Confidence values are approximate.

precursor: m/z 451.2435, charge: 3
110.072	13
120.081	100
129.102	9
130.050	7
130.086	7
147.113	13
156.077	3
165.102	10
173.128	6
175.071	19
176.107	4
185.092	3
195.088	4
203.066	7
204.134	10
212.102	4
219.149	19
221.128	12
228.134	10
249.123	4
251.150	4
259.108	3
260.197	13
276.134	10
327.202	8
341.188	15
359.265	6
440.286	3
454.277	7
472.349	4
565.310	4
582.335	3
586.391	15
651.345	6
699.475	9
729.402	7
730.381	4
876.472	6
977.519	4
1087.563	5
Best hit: VFQTFFQLHGK (confidence 99%)
Mods: none; Elemental formula: C66H94N16O15; Backbone bonds with an ion: 7 of 10; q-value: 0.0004
Labelled peaks: y1 (147.113) | y2 (204.134) | y4 (454.277) | y5 (582.335) | y6 (729.402) | y7 (876.472) | y8 (977.519) | y1-H2O (129.102) | y1-NH3 (130.086) | y5-NH3 (565.310) | y9-H2O (1087.563) | a2 (219.149) | HG internal (195.088) | TF-CO internal (221.128) | TF internal (249.123) | LH internal (251.150) | FQ internal (276.134) | imm. H (110.072) | imm. F (120.081)

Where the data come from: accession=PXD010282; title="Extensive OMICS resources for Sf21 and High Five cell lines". Organisms in this study: Spodoptera frugiperda and Trichoplusia ni. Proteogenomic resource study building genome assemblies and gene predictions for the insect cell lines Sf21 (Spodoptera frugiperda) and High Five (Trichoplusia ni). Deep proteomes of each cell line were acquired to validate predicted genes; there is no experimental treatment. Sample conditions: strain: Sf21; material: cells; extract: tryptic peptides, high pH reversed-phase prefractionated; method: MaxQuant Andromeda peak list, HCD FTMS. The peptides come from proteins digested with trypsin. These are deconvoluted peaks, so an ion of higher charge, the precursor included, can appear at its 1+ m/z.